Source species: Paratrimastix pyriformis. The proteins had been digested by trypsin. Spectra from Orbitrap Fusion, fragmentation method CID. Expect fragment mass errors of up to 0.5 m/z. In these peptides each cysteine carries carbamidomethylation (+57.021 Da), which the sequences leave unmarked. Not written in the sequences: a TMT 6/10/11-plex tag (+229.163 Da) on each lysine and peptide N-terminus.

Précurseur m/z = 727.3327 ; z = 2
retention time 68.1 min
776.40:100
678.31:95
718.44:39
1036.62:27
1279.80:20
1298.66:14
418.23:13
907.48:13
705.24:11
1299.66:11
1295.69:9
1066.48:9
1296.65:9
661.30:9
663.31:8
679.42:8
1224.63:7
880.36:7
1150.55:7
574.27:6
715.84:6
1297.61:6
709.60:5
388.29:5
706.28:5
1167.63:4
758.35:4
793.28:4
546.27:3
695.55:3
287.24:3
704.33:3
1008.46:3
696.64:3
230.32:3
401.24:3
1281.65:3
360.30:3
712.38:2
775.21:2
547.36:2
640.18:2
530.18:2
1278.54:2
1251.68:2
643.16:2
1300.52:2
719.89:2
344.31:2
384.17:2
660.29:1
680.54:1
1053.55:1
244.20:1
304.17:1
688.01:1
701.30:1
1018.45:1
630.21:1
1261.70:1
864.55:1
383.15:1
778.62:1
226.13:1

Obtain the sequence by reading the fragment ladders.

The precursor, m/z 727.3327 with charge state 2+, has neutral mass 1452.651 Da.

From a start of water plus a proton (19.018), the y ions read from the C-terminal end:
y2 304.17: +285.15 = tentatively E + R, or V + W, order unknown
y3 418.23: +114.06 = N
y5 678.31: +260.08 = tentatively E + M, or F + L/I, or L/I + M(+15.99), or P + Y, order unknown
y6 793.28: +114.97 = D
y7 880.36: +87.08 = S
y8 1066.48: +186.12 = W
y9 1167.63: +101.15 = T
How far from the last y ion to MH+? 286.03 = G with the terminal +229.16

b series, reading in from the N-terminus, initial value a proton (1.007):
b1 287.24: +286.23 = G with the terminal +229.16
b2 388.29: +101.05 = T
b3 574.27: +185.98 = W
b5 776.40: +202.13 = tentatively A + M, or D + S, or T + T, order unknown
b6 907.48: +131.08 = M
b7 1036.62: +129.14 = E
b8 1150.55: +113.93 = N
From the final b ion to the whole peptide (MH+ minus water): 285.10 = tentatively E + R, or V + W, order unknown

Partial sequence: GTWSDMEN[285.15].

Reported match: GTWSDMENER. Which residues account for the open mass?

285.15 = ER (calculated 285.144)
Its calculated mass is 1452.651 Da, and the precursor gives 1452.651.

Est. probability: 99%
Matched peaks:
* 287.24 = b1
* 304.17 = y2
* 360.30 = a2
* 388.29 = b2
* 401.24 = y3-NH3
* 418.23 = y3
* 546.27 = a3
* 574.27 = b3
* 661.30 = b4 or y5-NH3
* 678.31 = y5
* 679.42 = y5+i
* 718.44 = precursor-H2O²⁺
* 758.35 = b5-H2O
* 776.40 = b5
* 793.28 = y6
* 880.36 = y7
* 907.48 = b6
* 1008.46 = a7
* 1018.45 = b7-H2O
* 1036.62 = b7
* 1066.48 = y8
* 1150.55 = b8
* 1167.63 = y9